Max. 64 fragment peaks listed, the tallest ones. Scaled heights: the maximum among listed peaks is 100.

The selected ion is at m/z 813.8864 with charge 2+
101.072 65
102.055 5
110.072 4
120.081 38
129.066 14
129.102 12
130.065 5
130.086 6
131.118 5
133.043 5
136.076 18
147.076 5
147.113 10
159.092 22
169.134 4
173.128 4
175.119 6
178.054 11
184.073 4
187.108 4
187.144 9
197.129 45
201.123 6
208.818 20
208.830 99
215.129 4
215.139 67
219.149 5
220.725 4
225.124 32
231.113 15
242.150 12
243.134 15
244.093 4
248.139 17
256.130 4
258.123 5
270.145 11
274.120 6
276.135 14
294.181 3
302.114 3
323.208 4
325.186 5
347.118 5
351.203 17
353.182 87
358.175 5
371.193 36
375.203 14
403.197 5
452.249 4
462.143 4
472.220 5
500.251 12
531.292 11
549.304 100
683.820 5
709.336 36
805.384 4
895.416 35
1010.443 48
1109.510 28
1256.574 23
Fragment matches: y1 +K at 147.113, y2 +F at 294.181, y3 +G at 351.203, y4 +T at 452.249, y5 +P at 549.304, y6 +C(+57.02) at 709.336, y7 +W at 895.416, y8 +D at 1010.443, y9 +V at 1109.510, y10 +F at 1256.574, b2 +EI at 243.134, b3 +Q at 371.193, y1-H2O at 129.102, y1-NH3 at 130.086, y5-H2O at 531.292, y11-H2O^2 at 683.820, b2-H2O at 225.124, b3-H2O at 353.182, b4-H2O at 500.251, a1 at 102.055, a2 at 215.139, internal-IQ at 242.150, internal-QF-CO at 248.139, internal-PTG at 256.130, internal-DW-CO at 274.120, internal-QF at 276.135, internal-DW at 302.114, internal-WC(+57.02) at 347.118, internal-QFV at 375.203, internal-PTGF at 403.197, internal-DWC(+57.02) at 462.143, imm(Q) at 101.072, imm(F) at 120.081, imm(C(cam)) at 133.043, imm(W) at 159.092
Top candidate: EIQFVDWC(+57.02)PTGFK
Est. probability: 99%
Other contenders: none in contention
Modifications: carbamidomethylation on C8
Molecular formula: C76H107N17O21S
Theoretical neutral mass: 1625.7548 Da
Mass error: +2.1 ppm
Intensity explained: 71%
Bonds covered: 11 of 12
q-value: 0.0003
Residues whose order the peaks leave open: E1-I2

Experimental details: Taxon: Macrostomum lignano. The digesting enzyme was trypsin. Acquisition: HCD on Q Exactive.